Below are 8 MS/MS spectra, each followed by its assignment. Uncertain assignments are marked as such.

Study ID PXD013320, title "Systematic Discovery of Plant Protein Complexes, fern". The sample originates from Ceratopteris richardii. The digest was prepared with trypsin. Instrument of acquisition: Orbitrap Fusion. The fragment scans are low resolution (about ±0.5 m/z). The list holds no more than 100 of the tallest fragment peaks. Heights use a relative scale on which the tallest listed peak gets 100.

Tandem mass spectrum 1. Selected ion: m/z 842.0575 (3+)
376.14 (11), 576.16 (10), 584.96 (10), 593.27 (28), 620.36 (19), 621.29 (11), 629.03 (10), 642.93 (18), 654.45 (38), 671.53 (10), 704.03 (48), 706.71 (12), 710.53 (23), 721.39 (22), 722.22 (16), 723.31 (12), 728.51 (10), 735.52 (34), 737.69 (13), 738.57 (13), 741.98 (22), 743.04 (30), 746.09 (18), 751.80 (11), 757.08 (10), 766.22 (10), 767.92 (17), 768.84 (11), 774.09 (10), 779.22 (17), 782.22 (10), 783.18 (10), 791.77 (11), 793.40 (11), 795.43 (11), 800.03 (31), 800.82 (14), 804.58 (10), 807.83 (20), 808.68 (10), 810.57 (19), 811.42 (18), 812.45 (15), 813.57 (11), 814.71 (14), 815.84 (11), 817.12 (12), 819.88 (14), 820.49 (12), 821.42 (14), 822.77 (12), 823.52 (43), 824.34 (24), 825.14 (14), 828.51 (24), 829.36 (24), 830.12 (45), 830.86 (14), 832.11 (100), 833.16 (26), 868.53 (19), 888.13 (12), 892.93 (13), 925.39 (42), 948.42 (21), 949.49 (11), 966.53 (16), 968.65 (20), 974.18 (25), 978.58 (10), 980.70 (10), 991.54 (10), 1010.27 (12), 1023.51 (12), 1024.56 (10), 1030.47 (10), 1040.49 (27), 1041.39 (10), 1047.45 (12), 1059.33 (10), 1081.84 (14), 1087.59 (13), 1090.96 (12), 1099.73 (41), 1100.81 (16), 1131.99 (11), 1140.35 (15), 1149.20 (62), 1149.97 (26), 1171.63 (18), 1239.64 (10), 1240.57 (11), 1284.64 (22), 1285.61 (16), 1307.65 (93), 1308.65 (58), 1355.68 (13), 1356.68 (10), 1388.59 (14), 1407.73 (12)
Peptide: ILVFDEADHMLAQDGFQDDSTR as its M+1 isotope, 99%
Modified residues: none
Intensity explained: 23%
Bonds covered: 10 of 21
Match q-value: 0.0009
Ions assigned: 1149.20 y20²⁺, 925.39 y8, 1099.73 y19²⁺, 800.03 b14²⁺, 593.27 y5, 1040.49 b9 or y9, 828.51 b15²⁺, 721.39 y6, 1284.64 b11, 968.65 y17²⁺, 868.53 y15²⁺ or y7, 620.36 y11²⁺, 1171.63 b10, 642.93 b11²⁺, 1285.61 b11 M+1, 1355.68 b12, 1356.68 b12 M+1, 584.96 y10²⁺

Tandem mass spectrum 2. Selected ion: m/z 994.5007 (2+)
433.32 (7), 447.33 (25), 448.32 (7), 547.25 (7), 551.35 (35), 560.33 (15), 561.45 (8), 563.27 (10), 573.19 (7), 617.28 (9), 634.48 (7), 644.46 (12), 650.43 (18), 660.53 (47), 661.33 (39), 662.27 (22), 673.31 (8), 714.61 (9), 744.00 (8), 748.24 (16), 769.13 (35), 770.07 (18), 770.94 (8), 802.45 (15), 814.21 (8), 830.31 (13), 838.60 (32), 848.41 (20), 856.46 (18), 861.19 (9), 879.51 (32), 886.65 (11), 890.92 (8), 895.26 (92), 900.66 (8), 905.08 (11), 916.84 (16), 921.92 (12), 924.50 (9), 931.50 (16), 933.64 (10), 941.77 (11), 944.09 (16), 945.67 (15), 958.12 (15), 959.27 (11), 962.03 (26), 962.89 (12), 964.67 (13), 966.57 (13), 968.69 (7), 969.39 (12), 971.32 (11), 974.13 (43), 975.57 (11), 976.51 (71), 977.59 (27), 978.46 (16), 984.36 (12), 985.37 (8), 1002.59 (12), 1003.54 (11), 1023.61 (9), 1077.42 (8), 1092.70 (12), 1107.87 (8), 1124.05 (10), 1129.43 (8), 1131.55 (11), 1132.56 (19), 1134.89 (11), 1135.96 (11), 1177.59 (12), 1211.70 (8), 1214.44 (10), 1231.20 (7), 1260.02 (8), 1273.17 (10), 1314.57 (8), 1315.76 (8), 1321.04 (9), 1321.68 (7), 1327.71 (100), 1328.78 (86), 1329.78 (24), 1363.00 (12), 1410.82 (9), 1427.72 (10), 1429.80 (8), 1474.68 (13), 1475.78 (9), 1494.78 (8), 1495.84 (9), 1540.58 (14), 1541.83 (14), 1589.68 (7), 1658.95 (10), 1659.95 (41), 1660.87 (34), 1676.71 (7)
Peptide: VVLSN[Deamidated]M[Oxidation]PVEAEEIIGNEK, 85%; else VVLSNM[Oxidation]PVEAEEIIGNEK as its M+1 isotope, 5%
Modified residues: deamidation on N5 and oxidation on M6
Intensity explained: 28%
Bonds covered: 12 of 17
Ions assigned for the leading candidate: 1327.71 y12, 895.26 y16²⁺, 1328.78 y12 M+1, 447.33 y4, 931.50 y8, 560.33 y5, 802.45 y7, 1541.83 b14, 1474.68 y13, 1002.59 y9, 969.39 b9-NH3, 644.46 b6-NH3, 1131.55 y10, 1410.82 b13-H2O, 1475.78 y13 M+1, 673.31 y6, 968.69 b9-H2O, 1589.68 y14, 448.32 y4 M+1, 1676.71 y15

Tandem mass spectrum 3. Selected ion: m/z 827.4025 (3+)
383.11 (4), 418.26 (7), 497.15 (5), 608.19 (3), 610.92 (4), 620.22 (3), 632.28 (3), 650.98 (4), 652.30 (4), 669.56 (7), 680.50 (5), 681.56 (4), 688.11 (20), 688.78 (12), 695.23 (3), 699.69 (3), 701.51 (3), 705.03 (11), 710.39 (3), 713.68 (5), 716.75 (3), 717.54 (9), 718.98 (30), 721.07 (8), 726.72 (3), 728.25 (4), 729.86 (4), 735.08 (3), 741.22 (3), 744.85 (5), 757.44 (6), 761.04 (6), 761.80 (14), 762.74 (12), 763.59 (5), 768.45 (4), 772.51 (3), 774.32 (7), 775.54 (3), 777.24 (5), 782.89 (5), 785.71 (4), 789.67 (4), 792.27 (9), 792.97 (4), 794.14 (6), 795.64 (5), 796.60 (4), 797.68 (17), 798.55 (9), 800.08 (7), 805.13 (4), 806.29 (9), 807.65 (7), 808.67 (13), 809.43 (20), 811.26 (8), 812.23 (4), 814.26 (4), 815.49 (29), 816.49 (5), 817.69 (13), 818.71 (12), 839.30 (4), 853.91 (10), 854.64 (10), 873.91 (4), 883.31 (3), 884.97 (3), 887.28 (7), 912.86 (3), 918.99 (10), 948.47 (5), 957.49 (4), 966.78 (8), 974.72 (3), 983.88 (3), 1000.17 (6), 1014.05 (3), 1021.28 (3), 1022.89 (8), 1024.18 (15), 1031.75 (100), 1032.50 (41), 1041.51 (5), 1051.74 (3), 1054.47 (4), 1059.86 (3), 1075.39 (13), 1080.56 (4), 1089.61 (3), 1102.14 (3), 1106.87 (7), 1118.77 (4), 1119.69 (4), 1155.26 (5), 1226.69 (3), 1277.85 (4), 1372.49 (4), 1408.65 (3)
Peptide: AGDSSPEELANAM[Oxidation]QTHGSPVPIVR as its M+1 isotope, 90%
Modified residues: oxidation on M13
Intensity explained: 26%
Bonds covered: 7 of 23
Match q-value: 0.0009
Ions assigned: 1031.75 y19²⁺, 688.11 y19³⁺, 797.68 y15²⁺, 761.80 y14²⁺, 1075.39 y20²⁺, 705.03 y13²⁺, 853.91 y16²⁺, 418.26 b5, 680.50 y6, 957.49 b10, 1408.65 y13

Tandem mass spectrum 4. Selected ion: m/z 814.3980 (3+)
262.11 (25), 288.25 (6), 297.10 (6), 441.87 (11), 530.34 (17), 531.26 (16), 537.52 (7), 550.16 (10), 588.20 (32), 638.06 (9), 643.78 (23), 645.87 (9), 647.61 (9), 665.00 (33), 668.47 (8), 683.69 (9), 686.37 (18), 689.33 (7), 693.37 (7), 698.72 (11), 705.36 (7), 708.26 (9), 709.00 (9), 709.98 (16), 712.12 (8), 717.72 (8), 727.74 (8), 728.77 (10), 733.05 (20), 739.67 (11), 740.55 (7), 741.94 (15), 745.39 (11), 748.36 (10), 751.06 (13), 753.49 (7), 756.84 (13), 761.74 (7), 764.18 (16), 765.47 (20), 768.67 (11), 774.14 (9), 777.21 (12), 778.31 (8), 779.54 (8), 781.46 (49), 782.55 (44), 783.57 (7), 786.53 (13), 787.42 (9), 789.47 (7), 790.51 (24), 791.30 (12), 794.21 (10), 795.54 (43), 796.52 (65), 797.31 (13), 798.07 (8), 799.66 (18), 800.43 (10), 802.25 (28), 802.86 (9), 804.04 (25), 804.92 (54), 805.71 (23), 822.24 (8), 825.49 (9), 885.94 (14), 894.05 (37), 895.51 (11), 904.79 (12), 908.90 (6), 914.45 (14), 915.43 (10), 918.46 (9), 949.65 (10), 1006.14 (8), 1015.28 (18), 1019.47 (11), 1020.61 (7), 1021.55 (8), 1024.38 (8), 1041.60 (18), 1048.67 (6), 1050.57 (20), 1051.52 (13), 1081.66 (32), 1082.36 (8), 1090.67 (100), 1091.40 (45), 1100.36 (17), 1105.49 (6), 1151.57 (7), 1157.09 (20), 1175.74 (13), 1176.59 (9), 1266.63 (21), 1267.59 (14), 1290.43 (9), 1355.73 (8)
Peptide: KNVANQGLPTQN[Deamidated]GVTHFEAGDSR, 98%
Modified residues: deamidation on N12
Intensity explained: 31%
Bonds covered: 13 of 22
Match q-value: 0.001
Ions assigned: 1090.67 b21²⁺, 781.46 y7, 894.05 y17²⁺, 1081.66 b21-H2O²⁺, 588.20 y11²⁺, 262.11 y2, 1266.63 b12, 1157.09 y22²⁺, 1050.57 y20²⁺, 1015.28 y19²⁺, 1100.36 y21²⁺ or y10-H2O, 709.98 y13²⁺, 1267.59 b12 M+1, 904.79 b17²⁺, 1019.47 y9, 1290.43 y12, 825.49 b8, 645.87 y12²⁺, 918.46 y8, 712.12 b14²⁺ or b7, 753.49 b15-H2O²⁺, 1151.57 b11, 1020.61 y9 M+1

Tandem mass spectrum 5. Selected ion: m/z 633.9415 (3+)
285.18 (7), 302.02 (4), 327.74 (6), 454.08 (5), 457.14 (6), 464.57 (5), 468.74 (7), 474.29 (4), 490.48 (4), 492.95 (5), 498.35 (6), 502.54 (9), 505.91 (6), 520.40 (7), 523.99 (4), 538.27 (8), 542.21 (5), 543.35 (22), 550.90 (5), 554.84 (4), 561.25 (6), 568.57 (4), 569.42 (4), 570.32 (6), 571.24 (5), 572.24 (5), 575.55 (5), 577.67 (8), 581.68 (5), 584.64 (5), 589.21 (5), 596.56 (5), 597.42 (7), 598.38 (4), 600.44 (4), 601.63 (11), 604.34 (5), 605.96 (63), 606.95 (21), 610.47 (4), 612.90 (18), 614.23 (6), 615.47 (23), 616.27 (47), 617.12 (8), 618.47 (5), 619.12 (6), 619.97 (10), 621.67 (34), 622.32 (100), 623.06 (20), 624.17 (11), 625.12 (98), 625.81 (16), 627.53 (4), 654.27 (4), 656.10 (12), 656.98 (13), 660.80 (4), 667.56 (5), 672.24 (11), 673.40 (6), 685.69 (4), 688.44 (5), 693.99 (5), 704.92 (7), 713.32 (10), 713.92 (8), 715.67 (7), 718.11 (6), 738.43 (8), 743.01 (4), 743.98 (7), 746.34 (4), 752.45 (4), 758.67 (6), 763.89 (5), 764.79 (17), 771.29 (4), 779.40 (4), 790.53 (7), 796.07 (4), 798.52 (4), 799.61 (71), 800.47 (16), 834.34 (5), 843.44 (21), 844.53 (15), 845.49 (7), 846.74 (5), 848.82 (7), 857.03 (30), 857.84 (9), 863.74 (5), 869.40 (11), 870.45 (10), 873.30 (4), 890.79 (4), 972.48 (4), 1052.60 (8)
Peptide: WDGDNTPENTDWHGVR as its M+1 isotope, 98%
Modified residues: none
Intensity explained: 20%
Bonds covered: 5 of 15
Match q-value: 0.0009
Ions assigned: 799.61 y14²⁺, 605.96 y10²⁺, 857.03 y15²⁺, 623.06 b11²⁺, 672.24 b6-NH3, 713.32 y12²⁺, 673.40 b6-NH3 M+1, 654.27 y5, 302.02 b2, 474.29 b4

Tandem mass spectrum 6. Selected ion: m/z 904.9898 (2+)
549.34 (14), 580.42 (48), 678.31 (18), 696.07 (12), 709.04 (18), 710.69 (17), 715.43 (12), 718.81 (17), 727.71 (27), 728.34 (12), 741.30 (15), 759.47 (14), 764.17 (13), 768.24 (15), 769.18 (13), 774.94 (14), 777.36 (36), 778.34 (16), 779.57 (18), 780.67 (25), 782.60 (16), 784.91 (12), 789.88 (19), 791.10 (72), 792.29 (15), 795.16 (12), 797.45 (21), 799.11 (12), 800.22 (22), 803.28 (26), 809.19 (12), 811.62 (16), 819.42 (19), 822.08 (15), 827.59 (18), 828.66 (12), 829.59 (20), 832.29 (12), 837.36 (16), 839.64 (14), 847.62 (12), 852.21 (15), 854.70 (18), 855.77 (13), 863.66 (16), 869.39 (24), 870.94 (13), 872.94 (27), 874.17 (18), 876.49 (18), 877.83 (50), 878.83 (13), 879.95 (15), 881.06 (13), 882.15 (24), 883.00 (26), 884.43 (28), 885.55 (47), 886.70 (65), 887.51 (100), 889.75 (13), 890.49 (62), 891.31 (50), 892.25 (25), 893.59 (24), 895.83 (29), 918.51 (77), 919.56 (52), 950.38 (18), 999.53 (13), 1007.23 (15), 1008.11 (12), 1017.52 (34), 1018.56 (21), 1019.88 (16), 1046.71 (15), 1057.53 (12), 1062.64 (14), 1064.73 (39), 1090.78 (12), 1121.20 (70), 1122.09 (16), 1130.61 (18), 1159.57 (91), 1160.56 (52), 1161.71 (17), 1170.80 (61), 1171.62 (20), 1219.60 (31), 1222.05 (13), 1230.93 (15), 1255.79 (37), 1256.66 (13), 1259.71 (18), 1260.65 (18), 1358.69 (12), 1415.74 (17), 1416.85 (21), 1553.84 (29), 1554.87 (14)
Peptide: AHAIGVELVPFDEALAR as its M+1 isotope, 99%
Modified residues: none
Intensity explained: 14%
Bonds covered: 6 of 16
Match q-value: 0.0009
Ions assigned: 918.51 y8, 890.49 b9, 919.56 y8 M+1, 1017.52 y9, 1018.56 y9 M+1, 1130.61 y10, 678.31 b7, 1259.71 y11, 1415.74 y13, 549.34 b6, 1358.69 y12

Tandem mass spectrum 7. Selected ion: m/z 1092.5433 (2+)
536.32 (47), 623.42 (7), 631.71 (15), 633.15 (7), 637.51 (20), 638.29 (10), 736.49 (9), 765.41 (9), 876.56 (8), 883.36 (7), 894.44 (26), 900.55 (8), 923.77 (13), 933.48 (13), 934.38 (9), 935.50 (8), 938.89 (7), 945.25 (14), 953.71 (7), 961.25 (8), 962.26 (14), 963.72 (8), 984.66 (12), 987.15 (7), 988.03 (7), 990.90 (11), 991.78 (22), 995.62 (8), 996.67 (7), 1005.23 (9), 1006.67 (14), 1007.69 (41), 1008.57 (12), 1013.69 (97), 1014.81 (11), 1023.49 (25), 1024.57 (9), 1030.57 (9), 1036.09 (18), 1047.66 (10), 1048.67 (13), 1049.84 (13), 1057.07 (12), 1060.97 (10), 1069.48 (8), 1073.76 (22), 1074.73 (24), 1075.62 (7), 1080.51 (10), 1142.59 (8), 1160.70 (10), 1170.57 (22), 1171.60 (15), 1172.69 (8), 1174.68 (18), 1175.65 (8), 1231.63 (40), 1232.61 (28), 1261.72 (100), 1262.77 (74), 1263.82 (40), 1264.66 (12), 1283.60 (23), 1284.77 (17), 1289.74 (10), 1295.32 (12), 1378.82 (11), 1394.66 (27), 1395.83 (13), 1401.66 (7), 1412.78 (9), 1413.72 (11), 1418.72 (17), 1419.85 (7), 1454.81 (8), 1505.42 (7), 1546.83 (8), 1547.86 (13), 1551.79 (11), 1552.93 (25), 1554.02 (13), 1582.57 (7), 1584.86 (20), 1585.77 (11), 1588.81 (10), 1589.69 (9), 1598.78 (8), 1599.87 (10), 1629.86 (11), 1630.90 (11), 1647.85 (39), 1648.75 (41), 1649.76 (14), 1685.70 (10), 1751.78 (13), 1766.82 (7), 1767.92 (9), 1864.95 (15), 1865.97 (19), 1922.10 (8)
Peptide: VVSLVSWELFEEQTPEYK as its M+1 isotope, 90%
Modified residues: none
Intensity explained: 41%
Bonds covered: 10 of 17
Ions assigned: 1261.72 a11, 1013.69 b9, 536.32 y4, 1648.75 b14 M+1, 1647.85 b14, 1394.66 y11-H2O, 894.44 y7, 1023.49 y8, 1283.60 y10, 1170.57 y9, 1284.77 y10 M+1, 1418.72 b12, 1171.60 y9 M+1, 1395.83 y11-H2O M+1, 1630.90 b14-H2O M+1, 1629.86 b14-H2O, 1014.81 b9 M+1, 1160.70 b10, 1685.70 y13, 1289.74 b11, 1599.87 y12 M+1, 1024.57 y8 M+1, 1412.78 y11, 765.41 y6, 1546.83 b13, 1598.78 y12, 995.62 b9-H2O, 1142.59 b10-H2O, 900.55 b8, 876.56 y7-H2O, 1419.85 b12 M+1, 1766.82 y14-H2O

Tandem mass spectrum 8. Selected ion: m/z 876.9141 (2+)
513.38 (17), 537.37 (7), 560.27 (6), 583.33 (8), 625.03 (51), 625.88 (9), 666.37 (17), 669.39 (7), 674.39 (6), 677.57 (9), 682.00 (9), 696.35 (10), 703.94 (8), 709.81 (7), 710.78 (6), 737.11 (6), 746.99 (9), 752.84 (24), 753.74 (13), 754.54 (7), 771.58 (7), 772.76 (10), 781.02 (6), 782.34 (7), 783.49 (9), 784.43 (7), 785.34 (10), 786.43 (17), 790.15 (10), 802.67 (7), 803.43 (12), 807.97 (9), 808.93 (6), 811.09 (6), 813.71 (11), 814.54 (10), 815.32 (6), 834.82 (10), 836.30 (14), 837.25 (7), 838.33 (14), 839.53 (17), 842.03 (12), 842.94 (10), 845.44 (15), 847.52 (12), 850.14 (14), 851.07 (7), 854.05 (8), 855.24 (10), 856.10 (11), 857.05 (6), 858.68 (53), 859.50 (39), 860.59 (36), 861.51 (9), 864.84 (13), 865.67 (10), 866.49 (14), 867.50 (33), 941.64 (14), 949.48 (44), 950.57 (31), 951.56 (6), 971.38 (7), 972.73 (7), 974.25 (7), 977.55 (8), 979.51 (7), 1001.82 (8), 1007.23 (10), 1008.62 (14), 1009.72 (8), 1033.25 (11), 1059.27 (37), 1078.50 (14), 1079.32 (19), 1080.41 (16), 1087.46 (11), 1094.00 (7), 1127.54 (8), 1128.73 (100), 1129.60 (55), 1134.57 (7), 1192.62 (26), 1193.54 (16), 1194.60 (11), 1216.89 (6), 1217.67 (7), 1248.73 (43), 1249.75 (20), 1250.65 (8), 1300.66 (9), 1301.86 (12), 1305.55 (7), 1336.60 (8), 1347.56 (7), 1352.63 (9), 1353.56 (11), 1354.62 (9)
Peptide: M[Oxidation]VAELNEPADMNFVR as its M+1 isotope, 75%
Ions assigned: 949.48 y8, 867.50 precursor-H2O²⁺, 950.57 y8 M+1, 1192.62 y10, 786.43 b7-NH3, 666.37 y5, 1193.54 y10 M+1, 1078.50 y9, 803.43 b7, 785.34 b7-H2O, 1217.67 b11, 1305.55 y11, 971.38 b9, 560.27 b5, 674.39 b6